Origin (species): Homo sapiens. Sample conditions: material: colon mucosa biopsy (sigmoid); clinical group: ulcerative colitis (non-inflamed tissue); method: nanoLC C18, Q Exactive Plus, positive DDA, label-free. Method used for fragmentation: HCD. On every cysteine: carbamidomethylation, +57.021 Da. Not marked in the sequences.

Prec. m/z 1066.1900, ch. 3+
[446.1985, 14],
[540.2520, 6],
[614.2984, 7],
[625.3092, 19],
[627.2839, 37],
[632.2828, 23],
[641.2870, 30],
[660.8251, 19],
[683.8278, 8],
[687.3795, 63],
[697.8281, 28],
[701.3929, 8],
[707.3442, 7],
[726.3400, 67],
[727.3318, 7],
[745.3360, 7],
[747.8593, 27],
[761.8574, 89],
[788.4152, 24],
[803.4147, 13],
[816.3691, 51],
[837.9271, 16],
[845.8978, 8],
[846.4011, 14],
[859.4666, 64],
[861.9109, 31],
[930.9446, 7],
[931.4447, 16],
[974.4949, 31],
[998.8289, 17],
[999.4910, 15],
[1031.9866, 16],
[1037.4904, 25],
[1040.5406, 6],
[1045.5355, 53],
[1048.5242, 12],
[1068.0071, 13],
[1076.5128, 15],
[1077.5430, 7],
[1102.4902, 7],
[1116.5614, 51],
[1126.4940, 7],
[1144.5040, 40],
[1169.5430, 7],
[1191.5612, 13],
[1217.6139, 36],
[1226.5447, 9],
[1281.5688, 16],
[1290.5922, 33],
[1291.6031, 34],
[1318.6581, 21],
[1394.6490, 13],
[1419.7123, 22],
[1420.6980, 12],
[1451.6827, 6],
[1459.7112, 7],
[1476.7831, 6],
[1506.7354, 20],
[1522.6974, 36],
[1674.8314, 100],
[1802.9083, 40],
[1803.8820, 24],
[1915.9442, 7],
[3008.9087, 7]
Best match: SDSRPAMAPGSSHLGAPASTTTAADATPSGSLAR
Certainty: almost certain, 99%
Mods: none | Formula: C130H214N42O50S | Error: +8.3 ppm | Intensity explained: 74% | Backbone bonds with an ion: 20 of 33 | Protein: Coronin-1B (CORO1B, Q9BR76) | Residues: 413-446 | Measured neutral mass: 3195.548 Da | Residues whose order the peaks leave open: S1-D2, S3-R4, P5-A6, P9-S12, P17-A18, P28-R34
Assigned peaks:
  1674.8314 y18
  761.8574 b16(2+)
  726.3400 b15(2+)
  859.4666 y9
  687.3795 y7
  1045.5355 y11
  816.3691 b8
  1116.5614 y12
  1144.5040 b12
  1802.9083 y20
  1522.6974 b16
  1217.6139 y13
  974.4949 y10
  641.2870 b13(2+)
  697.8281 b14(2+)
  788.4152 y8
  632.2828 b13-18(2+)
  1419.7123 y15
  1318.6581 y14
  1506.7354 y16
  998.8289 y32(3+)
  1031.9866 b22-18(2+)
  837.9271 y18(2+)
  931.4447 b20-17(2+)
  1281.5688 b13
  1076.5128 b23(2+)
  446.1985 b4
  846.4011 b18(2+) iso1
  1068.0071 b23-17(2+)
  1394.6490 b14
  845.8978 b18(2+)
  727.3318 b7-18
  1169.5430 b25(2+)
  1126.4940 b12-18
  745.3360 b7
  1915.9442 y21
  930.9446 b20-18(2+)
  614.2984 b6
  1451.6827 b15